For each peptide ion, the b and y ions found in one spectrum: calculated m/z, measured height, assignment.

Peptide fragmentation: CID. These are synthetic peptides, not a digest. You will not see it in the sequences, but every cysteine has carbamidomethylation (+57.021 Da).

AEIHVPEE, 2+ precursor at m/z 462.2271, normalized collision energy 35
148.0604 350 y1
201.0870 260 b2
226.1186 20 b4++
277.1030 60 y2
314.1711 60 b3
324.1792 50 b6++
362.1872 30 y6++
374.1558 569 y3
388.7005 200 b7++
426.7085 220 y7++
451.2299 200 b4
473.2242 160 y4
550.2984 639 b5
610.2831 120 y5
647.3511 110 b6
723.3672 500 y6
776.3937 999 b7
852.4098 30 y7

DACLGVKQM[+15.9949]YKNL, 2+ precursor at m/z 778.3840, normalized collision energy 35
246.1448 80 y2
347.1020 370 b3
374.2398 130 y3
406.7022 20 y6++
436.7184 10 b8++
460.1860 80 b4
510.2361 30 b9++
517.2075 220 b5
520.2839 30 y8++
537.3031 130 y4
548.7946 70 y9++
591.7678 50 b10++
605.3367 120 y10++
616.2759 330 b6
655.8152 230 b11++
684.3385 110 y5
685.3520 370 y11++
712.8367 739 b12++
720.8705 999 y12++
744.3709 40 b7
812.3971 120 y6
872.4294 140 b8
940.4921 490 y7
1019.4648 200 b9
1039.5604 110 y8
1096.5819 470 y9
1182.5282 400 b10
1209.6660 120 y10
1310.6232 200 b11

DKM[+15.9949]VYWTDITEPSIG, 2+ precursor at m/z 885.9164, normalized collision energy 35
373.2082 599 y4
391.1646 20 b3
490.2330 50 b4
502.2508 50 y5
528.2288 20 b8++
603.2985 110 y6
635.2946 20 b10++
653.2963 180 b5
699.8159 40 b11++
716.3825 280 y7
748.3423 50 b12++
791.8583 180 b13++
828.4029 110 y14++
831.4094 200 y8
839.3756 999 b6
848.4004 989 b14++
932.4571 130 y9
940.4233 100 b7
1055.4503 80 b8
1118.5364 190 y10
1168.5343 300 b9
1269.5820 140 b10
1281.5997 80 y11
1380.6682 70 y12
1398.6246 969 b11

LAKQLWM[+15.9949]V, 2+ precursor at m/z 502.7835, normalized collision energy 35
185.1284 40 b2
265.1216 100 y2
313.2234 30 b3
370.7263 20 b6++
441.2820 30 b4
444.2440 999 b7++
446.2415 240 y7++
451.2010 170 y3
554.3661 150 b5
564.2850 10 y4
692.3436 90 y5
740.4454 130 b6
820.4386 120 y6
887.4808 60 b7
891.4757 40 y7

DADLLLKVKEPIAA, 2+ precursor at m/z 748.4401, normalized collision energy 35
274.1761 30 y3
302.0983 679 b3
371.2289 390 y4
385.2263 40 b7++
415.1823 529 b4
428.2686 20 y8++
498.8080 30 b9++
500.2715 290 y5
528.2664 849 b5
541.3526 90 y10++
563.3293 70 b10++
597.8947 370 y11++
611.8557 160 b11++
628.3665 579 y6
641.3505 679 b6
655.4081 200 y12++
668.3978 460 b12++
690.9267 549 y13++
703.9163 549 b13++
727.4349 639 y7
769.4454 100 b7
855.5298 999 y8
868.5139 809 b8
968.6139 939 y9
996.6088 380 b9
1081.6980 310 y10
1125.6514 539 b10
1194.7820 30 y11
1222.7042 30 b11
1309.8090 20 y12
1335.7882 40 b12

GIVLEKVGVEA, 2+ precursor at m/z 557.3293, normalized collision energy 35
171.1128 36 b2
219.0975 72 y2
270.1812 241 b3
318.1660 60 y3
366.2003 12 y7++
370.2393 24 b7++
375.1874 72 y4
383.2653 169 b4
398.7500 36 b8++
422.7424 60 y8++
448.2842 36 b9++
472.2766 373 y9++
474.2558 193 y5
512.3079 999 b5
528.8186 397 y10++
602.3508 265 y6
640.4028 217 b6
731.3934 445 y7
739.4713 205 b7
796.4927 108 b8
844.4775 470 y8
895.5612 313 b9
943.5459 120 y9
1024.6038 36 b10

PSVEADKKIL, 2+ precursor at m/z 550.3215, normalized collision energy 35
185.0921 30 b2
245.1860 60 y2
284.1605 30 b3
308.7050 10 y5++
373.2809 40 y3
408.7449 30 y7++
413.2031 60 b4
428.2322 180 b8++
458.2791 170 y8++
484.2402 60 b5
484.7742 999 b9++
501.3759 260 y4
599.2672 140 b6
616.4028 70 y5
687.4399 80 y6
727.3621 60 b7
816.4825 90 y7
855.4570 170 b8
915.5510 130 y8
1002.5830 30 y9

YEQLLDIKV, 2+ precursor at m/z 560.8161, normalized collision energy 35
246.1812 460 y2
293.1132 609 b2
294.1918 70 y5++
359.2653 629 y3
414.7631 100 y7++
421.1718 400 b3
474.2922 719 y4
479.2844 10 y8++
502.2766 140 b8++
534.2559 340 b4
587.3763 569 y5
647.3399 639 b5
700.4603 579 y6
762.3668 679 b6
828.5189 999 y7
875.4509 959 b7
957.5615 80 y8
1003.5459 120 b8

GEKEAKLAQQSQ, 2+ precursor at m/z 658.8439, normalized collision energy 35
234.1084 117 y2
315.1663 65 b3
362.1670 130 y3
401.7245 26 y7++
414.2347 52 b8++
444.2089 234 b4
478.2640 39 b9++
490.2256 260 y4
515.2460 311 b5
542.2933 78 b10++
561.2627 324 y5
565.8118 649 y10++
585.8093 999 b11++
630.3331 130 y11++
643.3409 415 b6
674.3468 156 y6
756.4250 519 b7
802.4418 104 y7
827.4622 467 b8
873.4789 376 y8
955.5208 311 b9
1002.5214 467 y9
1083.5793 350 b10
1130.6165 26 y10
1170.6113 130 b11

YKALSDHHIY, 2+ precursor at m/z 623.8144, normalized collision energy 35
292.1656 150 b2
295.1652 70 y2
363.2027 60 b3
432.2242 90 y3
442.7167 70 y7++
476.2867 260 b4
478.2352 30 y8++
533.2775 999 b9++
542.2827 130 y9++
563.3188 40 b5
569.2831 300 y4
678.3457 270 b6
684.3100 40 y5
771.3420 200 y6
815.4046 90 b7
884.4261 170 y7
952.4636 190 b8
955.4632 569 y8
1065.5476 10 b9